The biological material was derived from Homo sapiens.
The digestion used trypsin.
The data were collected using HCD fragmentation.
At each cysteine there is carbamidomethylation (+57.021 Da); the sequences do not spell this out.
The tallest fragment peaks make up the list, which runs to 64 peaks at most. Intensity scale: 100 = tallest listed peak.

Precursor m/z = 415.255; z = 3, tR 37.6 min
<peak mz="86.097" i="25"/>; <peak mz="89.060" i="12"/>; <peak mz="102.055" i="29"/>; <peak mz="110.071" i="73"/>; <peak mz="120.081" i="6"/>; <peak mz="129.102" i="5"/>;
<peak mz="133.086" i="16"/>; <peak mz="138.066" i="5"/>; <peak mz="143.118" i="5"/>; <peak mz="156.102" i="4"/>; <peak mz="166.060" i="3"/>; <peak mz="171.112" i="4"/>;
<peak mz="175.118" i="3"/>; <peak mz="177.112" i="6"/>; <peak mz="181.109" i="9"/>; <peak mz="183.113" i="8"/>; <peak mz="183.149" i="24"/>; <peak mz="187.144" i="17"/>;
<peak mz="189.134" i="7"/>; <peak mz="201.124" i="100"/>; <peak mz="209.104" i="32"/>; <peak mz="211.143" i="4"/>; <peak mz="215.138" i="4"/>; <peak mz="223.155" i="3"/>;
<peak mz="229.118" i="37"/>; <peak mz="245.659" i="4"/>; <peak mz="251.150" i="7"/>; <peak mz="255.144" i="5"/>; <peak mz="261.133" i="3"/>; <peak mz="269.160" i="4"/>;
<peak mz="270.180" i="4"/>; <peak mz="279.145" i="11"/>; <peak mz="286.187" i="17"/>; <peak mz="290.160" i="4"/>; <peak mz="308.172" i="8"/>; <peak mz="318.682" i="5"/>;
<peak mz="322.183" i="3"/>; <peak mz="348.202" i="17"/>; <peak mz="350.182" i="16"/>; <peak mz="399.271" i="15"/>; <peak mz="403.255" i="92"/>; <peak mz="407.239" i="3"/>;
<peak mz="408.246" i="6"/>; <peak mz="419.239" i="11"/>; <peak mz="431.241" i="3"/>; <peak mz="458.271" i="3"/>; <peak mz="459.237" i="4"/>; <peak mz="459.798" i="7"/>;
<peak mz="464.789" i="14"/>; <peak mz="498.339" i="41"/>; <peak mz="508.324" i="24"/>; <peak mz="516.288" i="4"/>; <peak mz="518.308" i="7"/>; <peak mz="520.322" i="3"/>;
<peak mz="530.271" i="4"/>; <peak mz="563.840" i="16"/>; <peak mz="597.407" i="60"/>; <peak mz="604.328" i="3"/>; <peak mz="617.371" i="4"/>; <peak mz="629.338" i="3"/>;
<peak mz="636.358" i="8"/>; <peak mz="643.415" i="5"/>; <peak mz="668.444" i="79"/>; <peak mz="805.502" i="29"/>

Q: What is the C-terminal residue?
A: R = arginine.

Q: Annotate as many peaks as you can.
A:
- y1+, 189.134
- y2+, 286.187
- y3+, 399.271
- y4+, 498.339
- y5+, 597.407
- y6+, 668.444
- y7+, 805.502
- y7++, 403.255
- y8++, 459.798
- y9++, 508.324
- b2+, 229.118
- y2-NH3+, 269.160
- y10-H2O++, 563.840
- b6-H2O+, 629.338
- a2+, 201.124
- int. AV-CO, 143.118
- int. AV, 171.112
- int. HA-CO, 181.109
- int. PI-CO, 183.149
- int. HA, 209.104
- int. PI, 211.143
- int. IH-CO, 223.155
- int. IH, 251.150
- int. AVV, 270.180
- int. HAV, 308.172
- int. PIH, 348.202
- int. HAVV, 407.239
- int. PIHA, 419.239
- int. PIHAV, 518.308
- immonium L/I, 86.097
- immonium E, 102.055
- immonium H, 110.071

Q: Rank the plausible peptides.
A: VEPIHAVVLPR[Methyl] (confidence 99%)

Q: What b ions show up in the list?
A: b2.

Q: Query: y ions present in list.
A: y1, y2, y3, y4, y5, y6, y7, y8 and y9.